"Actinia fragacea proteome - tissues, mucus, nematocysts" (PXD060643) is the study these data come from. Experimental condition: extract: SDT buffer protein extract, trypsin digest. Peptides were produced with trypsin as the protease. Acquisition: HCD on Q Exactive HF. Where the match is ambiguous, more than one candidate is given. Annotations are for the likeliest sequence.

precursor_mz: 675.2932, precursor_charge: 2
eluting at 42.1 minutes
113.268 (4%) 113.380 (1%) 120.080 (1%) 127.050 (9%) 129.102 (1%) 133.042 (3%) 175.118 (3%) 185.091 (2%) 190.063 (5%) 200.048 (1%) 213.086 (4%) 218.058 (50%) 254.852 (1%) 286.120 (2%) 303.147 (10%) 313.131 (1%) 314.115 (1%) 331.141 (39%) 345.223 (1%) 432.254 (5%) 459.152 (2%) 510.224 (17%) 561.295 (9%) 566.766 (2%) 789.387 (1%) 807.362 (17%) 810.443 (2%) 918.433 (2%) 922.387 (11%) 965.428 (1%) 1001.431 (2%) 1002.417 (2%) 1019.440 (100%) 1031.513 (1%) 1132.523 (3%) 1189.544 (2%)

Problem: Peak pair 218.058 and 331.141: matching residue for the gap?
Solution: Measured gap 113.083 versus residue mass 113.084: a match to leucine or isoleucine (L/I).

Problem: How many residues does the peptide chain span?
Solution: It contains 12 residues.

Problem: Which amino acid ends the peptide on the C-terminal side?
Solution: R (arginine).

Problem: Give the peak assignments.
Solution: 175.118 [y1 +R], 345.223 [y3 +GL], 432.254 [y4 +S], 561.295 [y5 +E], 807.362 [y7 +MD], 922.387 [y8 +D], 1019.440 [y9 +P], 510.224 [y9++], 1132.523 [y10 +L], 566.766 [y10++], 1189.544 [y11 +G], 218.058 [b2 +C(cam)G], 331.141 [b3 +L], 1001.431 [y9-H2O], 1002.417 [y9-NH3], 200.048 [b2-H2O], 313.131 [b3-H2O], 133.042 [a1], 190.063 [a2], 303.147 [a3], 185.091 [int. PD-CO], 213.086 [int. PD], 459.152 [int. PDMD]

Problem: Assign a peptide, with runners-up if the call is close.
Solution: {"C(cam)GLPDMDESGLR": "very high, 99%"}

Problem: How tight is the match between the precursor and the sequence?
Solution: Taking 675.2948 as the calculated m/z, the error equals -2.4 ppm.

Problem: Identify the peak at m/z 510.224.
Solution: It is y9++ at m/z 510.224: the last 9 residues (PDMDESGLR), charge 2+.

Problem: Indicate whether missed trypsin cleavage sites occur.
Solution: Zero.